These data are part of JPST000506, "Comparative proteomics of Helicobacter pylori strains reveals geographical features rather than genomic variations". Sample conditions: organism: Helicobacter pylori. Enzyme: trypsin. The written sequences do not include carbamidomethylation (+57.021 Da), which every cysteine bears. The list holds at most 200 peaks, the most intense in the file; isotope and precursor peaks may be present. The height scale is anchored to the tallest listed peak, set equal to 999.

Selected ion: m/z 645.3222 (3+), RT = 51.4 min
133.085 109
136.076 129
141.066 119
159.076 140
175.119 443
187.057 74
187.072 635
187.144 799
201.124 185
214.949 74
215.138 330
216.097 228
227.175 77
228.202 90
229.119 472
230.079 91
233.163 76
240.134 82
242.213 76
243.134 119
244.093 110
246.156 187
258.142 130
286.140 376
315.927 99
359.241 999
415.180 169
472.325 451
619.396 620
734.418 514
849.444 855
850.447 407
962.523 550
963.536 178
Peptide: GEVEVNTNELDDFIIAR
Probability: 99%
Modified residues: none | Calculated monoisotopic mass: 1932.9429 Da | Precursor error: +1.0 ppm | Share of listed intensity explained: 82% | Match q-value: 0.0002 | Protein match: Glutamate--tRNA ligase (gltX, A0A1A9HAA0) | Residues: 159-175 | Protein's organism: Helicobacter pylori | Observed mass: 1932.945 Da
Assignments: 159.08 (a2), 175.12 (y1), 187.07 (b2), 201.12 (EV-CO internal), 215.14 (EL-CO internal), 216.10 (NT internal), 227.18 (II internal), 229.12 (EV internal), 243.13 (EL internal), 244.09 (NE internal), 246.16 (y2), 258.14 (a3), 286.14 (b3), 359.24 (y3), 415.18 (b4), 472.33 (y4), 619.40 (y5), 734.42 (y6), 849.44 (y7), 850.45 (y7 M+1), 962.52 (y8), 963.54 (y8 M+1)